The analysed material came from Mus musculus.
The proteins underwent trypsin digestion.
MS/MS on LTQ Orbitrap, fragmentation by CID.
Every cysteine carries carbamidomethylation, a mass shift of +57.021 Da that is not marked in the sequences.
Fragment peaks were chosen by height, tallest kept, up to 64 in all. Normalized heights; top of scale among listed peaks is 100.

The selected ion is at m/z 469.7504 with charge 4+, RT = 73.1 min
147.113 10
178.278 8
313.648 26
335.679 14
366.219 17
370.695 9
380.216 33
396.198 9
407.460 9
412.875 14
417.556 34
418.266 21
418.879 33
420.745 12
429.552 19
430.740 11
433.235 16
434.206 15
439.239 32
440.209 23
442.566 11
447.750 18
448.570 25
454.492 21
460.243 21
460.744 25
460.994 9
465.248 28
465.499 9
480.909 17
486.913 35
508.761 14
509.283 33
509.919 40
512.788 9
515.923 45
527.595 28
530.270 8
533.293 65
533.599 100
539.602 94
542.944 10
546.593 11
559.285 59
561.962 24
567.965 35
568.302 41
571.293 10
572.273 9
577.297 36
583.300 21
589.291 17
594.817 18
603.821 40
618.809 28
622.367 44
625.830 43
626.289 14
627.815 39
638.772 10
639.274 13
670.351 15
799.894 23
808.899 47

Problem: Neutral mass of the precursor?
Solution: Neutral mass: 1874.972 Da; formula: (m/z − 1.00728) × 4.

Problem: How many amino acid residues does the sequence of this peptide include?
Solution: Residue count: 16.

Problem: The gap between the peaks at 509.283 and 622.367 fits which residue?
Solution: Delta = 113.084; match: leucine or isoleucine (L/I) (residue mass 113.084).

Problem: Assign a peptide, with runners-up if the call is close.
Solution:
* (pyro)-QRQLIHTFQAHDSAIK (very high, 99%)

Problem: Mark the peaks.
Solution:
147.113 → y1
418.266 → y4
533.293 → y5
670.351 → y6
335.679 → y6(2+)
508.761 → y9(2+)
559.285 → y10(2+)
627.815 → y11(2+)
418.879 → y11(3+)
396.198 → b3
509.283 → b4
622.367 → b5
380.216 → b6(2+)
430.740 → b7(2+)
568.302 → b9(2+)
603.821 → b10(2+)
448.570 → b11(3+)
486.913 → b12(3+)
515.923 → b13(3+)
808.899 → b14(2+)
539.602 → b14(3+)
577.297 → b15(3+)
618.809 → y11-H2O(2+)
594.817 → b10-H2O(2+)
799.894 → b14-H2O(2+)
465.248 → precursor-H2O(4+)
465.499 → precursor-NH3(4+)

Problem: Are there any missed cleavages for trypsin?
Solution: 1, on the C-terminal side of R2.

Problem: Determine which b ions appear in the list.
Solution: b3, b4, b5, b6, b7, b9, b10, b11, b12, b13, b14 and b15.

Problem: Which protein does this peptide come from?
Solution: DmX-like protein 2 (Dmxl2, Q8BPN8), residues 2927 to 2942.

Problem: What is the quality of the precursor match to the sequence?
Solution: With a calculated m/z of 469.7511, the error comes to -1.4 ppm.